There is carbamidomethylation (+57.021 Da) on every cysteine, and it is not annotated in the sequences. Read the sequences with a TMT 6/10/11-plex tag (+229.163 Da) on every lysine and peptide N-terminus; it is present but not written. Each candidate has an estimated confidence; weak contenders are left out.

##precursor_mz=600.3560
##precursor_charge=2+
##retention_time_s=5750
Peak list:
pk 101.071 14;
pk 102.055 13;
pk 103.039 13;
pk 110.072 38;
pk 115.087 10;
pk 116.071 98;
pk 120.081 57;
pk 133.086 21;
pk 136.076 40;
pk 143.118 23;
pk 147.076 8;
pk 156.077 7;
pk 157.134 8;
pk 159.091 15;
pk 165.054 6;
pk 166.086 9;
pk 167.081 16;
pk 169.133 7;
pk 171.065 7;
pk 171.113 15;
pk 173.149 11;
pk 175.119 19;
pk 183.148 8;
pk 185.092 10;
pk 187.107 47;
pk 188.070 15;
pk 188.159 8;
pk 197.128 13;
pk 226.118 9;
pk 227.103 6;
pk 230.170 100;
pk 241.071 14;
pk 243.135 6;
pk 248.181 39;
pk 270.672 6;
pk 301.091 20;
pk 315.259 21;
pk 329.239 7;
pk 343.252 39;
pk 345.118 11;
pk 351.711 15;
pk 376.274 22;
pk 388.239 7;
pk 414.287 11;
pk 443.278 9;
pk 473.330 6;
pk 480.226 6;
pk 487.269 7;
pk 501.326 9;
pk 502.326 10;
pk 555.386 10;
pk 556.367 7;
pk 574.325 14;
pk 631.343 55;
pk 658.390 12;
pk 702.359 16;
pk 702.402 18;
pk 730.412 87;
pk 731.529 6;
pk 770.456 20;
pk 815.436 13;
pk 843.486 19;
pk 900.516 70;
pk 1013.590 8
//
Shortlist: {"LACGVIGIAP": 0.99}
PTMs: only the fixed ones; Calculated monoisotopic mass: 1198.6947 Da; Mass error: +2.3 ppm; Protein: Superoxide dismutase [Cu-Zn] (SOD1, P00443); Taxon: Equus caballus; Neutral mass: 1198.697 Da
Annotated peaks: 116.07 y1; 187.11 y2; 230.17 intact tag; 315.26 a1; 343.25 b1; 414.29 b2; 574.33 b3; 631.34 b4; 730.41 b5; 843.49 b6; 900.52 b7; 1013.59 b8

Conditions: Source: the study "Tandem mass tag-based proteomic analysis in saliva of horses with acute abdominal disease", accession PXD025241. The sample was prepared from Equus caballus. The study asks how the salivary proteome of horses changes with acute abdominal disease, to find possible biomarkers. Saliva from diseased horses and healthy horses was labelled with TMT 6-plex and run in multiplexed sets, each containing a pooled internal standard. Proteins were proteolysed with trypsin. Recorded on Q Exactive Plus.